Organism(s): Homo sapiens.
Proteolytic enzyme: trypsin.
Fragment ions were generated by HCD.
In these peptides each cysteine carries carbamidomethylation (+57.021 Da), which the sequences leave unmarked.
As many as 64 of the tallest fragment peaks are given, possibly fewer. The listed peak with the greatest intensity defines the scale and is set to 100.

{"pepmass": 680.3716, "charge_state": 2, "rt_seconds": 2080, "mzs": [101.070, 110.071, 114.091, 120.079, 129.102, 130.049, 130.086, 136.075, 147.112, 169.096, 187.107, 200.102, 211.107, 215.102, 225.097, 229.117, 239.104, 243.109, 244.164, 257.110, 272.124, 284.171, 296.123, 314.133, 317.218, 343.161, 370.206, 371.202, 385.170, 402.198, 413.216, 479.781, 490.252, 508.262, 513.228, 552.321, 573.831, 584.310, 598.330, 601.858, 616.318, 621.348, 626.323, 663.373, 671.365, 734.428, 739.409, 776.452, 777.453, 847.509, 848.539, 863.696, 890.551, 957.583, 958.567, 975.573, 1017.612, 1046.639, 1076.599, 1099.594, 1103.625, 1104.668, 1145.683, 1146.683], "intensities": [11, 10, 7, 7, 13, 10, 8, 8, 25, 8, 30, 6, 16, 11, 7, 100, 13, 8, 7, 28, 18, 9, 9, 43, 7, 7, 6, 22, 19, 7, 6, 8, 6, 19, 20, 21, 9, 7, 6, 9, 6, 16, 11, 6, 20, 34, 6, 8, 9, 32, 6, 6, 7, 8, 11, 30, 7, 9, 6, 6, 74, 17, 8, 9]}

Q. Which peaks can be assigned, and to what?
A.
147.112 → y1 +K
284.171 → y2 +H
371.202 → y3 +S
508.262 → y4 +H
621.348 → y5 +L
734.428 → y6 +L
847.509 → y7 +I
975.573 → y8 +Q
1103.625 → y10 +GA
552.321 → y10^2
601.858 → y11^2 +V
257.110 → b2 +[Acetyl]-DV
314.133 → b3 +G
385.170 → b4 +A
513.228 → b5 +Q
626.323 → b6 +I
739.409 → b7 +L
129.102 → y1-H2O
130.086 → y1-NH3
490.252 → y4-H2O
479.781 → y8-NH3^2
239.104 → b2-H2O
296.123 → b3-H2O
130.049 → a1
229.117 → a2
671.365 → p-H2O^2
200.102 → internal AQ
225.097 → internal HS
370.206 → internal GAQI
101.070 → Q immonium
110.071 → H immonium

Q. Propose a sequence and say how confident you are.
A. [Acetyl]-DVGAQILLHSHK (prob. 99%)